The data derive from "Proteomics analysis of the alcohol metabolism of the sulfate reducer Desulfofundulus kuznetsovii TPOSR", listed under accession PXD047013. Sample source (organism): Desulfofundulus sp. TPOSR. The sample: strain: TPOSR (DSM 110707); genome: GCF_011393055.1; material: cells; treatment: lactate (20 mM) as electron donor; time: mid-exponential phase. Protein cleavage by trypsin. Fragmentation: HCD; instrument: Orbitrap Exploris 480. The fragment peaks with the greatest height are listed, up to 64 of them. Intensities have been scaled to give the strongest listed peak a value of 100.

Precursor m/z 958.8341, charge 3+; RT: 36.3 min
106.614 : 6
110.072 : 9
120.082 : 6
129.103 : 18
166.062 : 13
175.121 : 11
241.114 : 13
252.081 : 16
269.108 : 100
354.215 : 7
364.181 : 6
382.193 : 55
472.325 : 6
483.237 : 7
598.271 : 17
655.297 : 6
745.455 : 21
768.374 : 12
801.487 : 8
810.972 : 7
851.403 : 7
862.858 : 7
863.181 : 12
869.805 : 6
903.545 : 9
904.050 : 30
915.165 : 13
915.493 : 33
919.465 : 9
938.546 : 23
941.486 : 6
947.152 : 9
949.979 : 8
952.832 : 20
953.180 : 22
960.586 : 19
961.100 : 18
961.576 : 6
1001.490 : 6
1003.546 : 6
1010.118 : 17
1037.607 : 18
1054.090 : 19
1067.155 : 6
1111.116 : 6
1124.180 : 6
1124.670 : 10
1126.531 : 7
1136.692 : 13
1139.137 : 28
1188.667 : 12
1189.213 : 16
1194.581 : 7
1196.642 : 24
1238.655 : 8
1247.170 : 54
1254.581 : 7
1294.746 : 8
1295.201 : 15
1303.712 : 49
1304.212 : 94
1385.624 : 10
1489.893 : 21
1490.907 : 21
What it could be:
1) MHLTDGLTQEQMPQKVVHTVELLAR, probability 90%
Explained intensity: 74%
Backbone bonds with an ion: 17 of 24
Measured neutral mass: 2873.480 Da
Residues whose order the peaks leave open: Q9-E10, P13-K15, T19-E21, L22-A24
What each peak is:
ion	m/z
imm. H	110.072
y1	175.121
a2	241.114
b2	269.108
internal-PQK	354.215
b3-18	364.181
b3	382.193
y4	472.325
b4	483.237
b5	598.271
b6	655.297
y13^2+	745.455
b7	768.374
y7	801.487
y14^2+	810.972
b8-18	851.403
y24^3+	915.165
y24^3+ 13C	915.493
b16^2+	919.465
y8	938.546
parent-18^3+	952.832
parent-17^3+	953.180
y17^2+	1003.546
y9	1037.607
y18^2+	1054.090
b10	1126.531
y10	1136.692
y20^2+	1139.137
y21^2+	1196.642
y22-17^2+	1238.655
y22^2+	1247.170
b11	1254.581
y23-17^2+	1295.201
y23^2+	1303.712
y23^2+ 13C	1304.212
b12	1385.624
y13	1489.893
y13 13C	1490.907